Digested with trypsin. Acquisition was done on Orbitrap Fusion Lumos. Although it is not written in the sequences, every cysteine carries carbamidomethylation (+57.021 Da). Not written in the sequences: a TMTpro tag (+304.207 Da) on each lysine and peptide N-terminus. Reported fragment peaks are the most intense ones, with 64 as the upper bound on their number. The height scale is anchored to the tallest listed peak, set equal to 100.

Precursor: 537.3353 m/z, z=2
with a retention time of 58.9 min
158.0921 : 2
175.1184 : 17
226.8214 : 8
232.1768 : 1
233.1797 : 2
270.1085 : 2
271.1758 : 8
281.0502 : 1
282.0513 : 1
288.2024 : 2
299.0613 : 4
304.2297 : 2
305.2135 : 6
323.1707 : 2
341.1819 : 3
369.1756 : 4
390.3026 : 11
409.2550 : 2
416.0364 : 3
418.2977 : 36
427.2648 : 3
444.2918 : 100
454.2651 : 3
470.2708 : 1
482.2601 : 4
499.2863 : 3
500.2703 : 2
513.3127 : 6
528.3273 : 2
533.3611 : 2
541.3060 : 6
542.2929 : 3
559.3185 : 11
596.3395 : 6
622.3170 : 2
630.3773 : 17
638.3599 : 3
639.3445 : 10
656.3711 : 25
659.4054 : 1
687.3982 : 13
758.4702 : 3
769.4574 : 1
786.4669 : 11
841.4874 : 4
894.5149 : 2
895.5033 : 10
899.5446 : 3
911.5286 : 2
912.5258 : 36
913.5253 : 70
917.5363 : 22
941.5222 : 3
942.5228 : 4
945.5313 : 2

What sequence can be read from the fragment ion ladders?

For the precursor at m/z 537.3353 in charge state 2+, the neutral mass is 1072.656 Da.

y series (read from the C-terminus; start 19.018, water plus a proton):
y1 175.1184: +156.1006 = R
y2 288.2024: +113.0840 = L/I
y(n) 444.2918: +156.0894 = tentatively R, or G + V, order unknown
y(n) 559.3185: +115.0267 = a mass that would fit D
y(n) 656.3711: +97.0526 = P
Beyond the last y ion, up to the whole peptide (MH+): 417.29 = L/I with the terminal +304.21

b-ion series, N-terminus onward, starting at 1.007 (a proton):
b1 418.2977: +417.2904 = L/I with the terminal +304.21
b3 630.3773: +212.0796 = tentatively D + P, order unknown
b4 687.3982: +57.0209 = G
b5 786.4669: +99.0687 = V
b6 899.5446: +113.0777 = L/I
Gap between the last b ion and the whole peptide (MH+, less water): 156.11 = R

What the steps support is LP(115.0267 Da)GVLR; they leave the rest open. L is written for L/I.

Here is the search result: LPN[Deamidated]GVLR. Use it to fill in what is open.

Gap 115.0267 -> N[Deamidated] (115.027)
Total: 1072.657 Da calculated, 1072.656 Da from the precursor.

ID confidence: very high, 99%
Peak assignments:
* 175.1184 = y1
* 288.2024 = y2
* 444.2918 = y4
* 559.3185 = y5
* 656.3711 = y6
* 418.2977 = b1
* 630.3773 = b3
* 687.3982 = b4
* 786.4669 = b5
* 899.5446 = b6
* 158.0921 = y1-NH3
* 271.1758 = y2-NH3
* 427.2648 = y4-NH3
* 542.2929 = y5-NH3
* 639.3445 = y6-NH3
* 390.3026 = a1
* 659.4054 = a4
* 758.4702 = a5
* 528.3273 = precursor-H2O²⁺
* 270.1085 = internal PN[Deamidated]G
* 369.1756 = internal PN[Deamidated]GV
* 482.2601 = internal PN[Deamidated]GVL
* 305.2135 = cleaved tag